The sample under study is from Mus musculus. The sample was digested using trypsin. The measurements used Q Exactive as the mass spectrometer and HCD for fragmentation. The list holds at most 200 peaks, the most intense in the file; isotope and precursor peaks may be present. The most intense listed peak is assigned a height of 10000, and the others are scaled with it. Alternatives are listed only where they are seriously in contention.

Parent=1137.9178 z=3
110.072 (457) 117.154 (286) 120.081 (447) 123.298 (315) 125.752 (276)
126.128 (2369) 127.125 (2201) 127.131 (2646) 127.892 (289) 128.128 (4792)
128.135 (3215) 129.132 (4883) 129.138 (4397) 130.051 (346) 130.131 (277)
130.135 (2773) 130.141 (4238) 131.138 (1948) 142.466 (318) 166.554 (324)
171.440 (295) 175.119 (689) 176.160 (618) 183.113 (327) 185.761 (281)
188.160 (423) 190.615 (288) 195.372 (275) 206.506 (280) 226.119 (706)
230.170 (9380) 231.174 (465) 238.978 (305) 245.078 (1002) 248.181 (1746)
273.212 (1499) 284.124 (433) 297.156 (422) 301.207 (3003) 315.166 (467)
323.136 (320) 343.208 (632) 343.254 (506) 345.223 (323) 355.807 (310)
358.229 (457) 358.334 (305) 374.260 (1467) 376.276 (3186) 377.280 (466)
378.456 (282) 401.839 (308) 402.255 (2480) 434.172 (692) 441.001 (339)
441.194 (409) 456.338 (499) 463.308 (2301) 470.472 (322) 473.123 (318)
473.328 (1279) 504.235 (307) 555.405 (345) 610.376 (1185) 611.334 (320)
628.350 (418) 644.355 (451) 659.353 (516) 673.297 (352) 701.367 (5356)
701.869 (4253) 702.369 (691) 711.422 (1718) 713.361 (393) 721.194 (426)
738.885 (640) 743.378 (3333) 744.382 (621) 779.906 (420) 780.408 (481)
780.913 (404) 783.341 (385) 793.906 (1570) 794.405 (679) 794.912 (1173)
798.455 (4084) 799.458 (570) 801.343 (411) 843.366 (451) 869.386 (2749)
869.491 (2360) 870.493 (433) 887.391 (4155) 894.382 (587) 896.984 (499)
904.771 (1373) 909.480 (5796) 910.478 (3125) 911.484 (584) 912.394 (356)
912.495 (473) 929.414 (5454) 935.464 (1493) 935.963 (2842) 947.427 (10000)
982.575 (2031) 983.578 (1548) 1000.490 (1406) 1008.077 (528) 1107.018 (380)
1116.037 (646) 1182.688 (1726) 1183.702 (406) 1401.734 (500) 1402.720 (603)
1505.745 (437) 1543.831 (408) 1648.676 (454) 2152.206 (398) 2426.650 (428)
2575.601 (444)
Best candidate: (+229.16)-ATPEDK(+229.16)GEDGQPADTGSDSILASTFSK(+229.16) 99%
PTMs: a TMT 6/10/11-plex tag on the N-terminus, a TMT 6/10/11-plex tag on K6 and a TMT 6/10/11-plex tag on K27; Monoisotopic mass: 3410.7298 Da; Precursor error: +0.5 ppm; Backbone bonds with an ion: 15 of 26; Source protein: tRNA (guanine-N(7)-)-methyltransferase non-catalytic subunit WDR4 (Wdr4, Q9EP82); Species: Mus musculus
Explained peaks: 120.081 F immonium, 126.128 reporter ion, 127.125 reporter ion, 127.131 reporter ion, 128.128 reporter ion, 128.135 reporter ion, 129.132 reporter ion, 129.138 reporter ion, 130.131 reporter ion, 130.135 reporter ion, 130.141 reporter ion, 131.138 reporter ion, 230.170 tag ion, 231.174 tag ion isotope, 273.212 a1, 284.124 int PAD, 297.156 int QPA, 301.207 b1, 374.260 a2, 376.276 y1, 377.280 y1 isotope, 402.255 b2, 463.308 y2, 610.376 y3, 628.350 b4, 659.353 int EDK(+229.16)G, 701.367 b9^2+, 701.869 b9^2+ isotope, 702.369 b9^2+ 2nd isotope, 711.422 y4, 743.378 b5, 744.382 b5 isotope, 793.906 b11^2+, 794.405 b11^2+ isotope, 794.912 b11^2+ 2nd isotope, 798.455 y5, 799.458 y5 isotope, 869.491 y6, 870.493 y6 isotope, 935.464 b14^2+, 935.963 b14^2+ isotope, 982.575 y7, 983.578 y7 isotope, 1107.018 b18-NH3^2+, 1182.688 y9, 1401.734 b9, 1505.745 y25^2+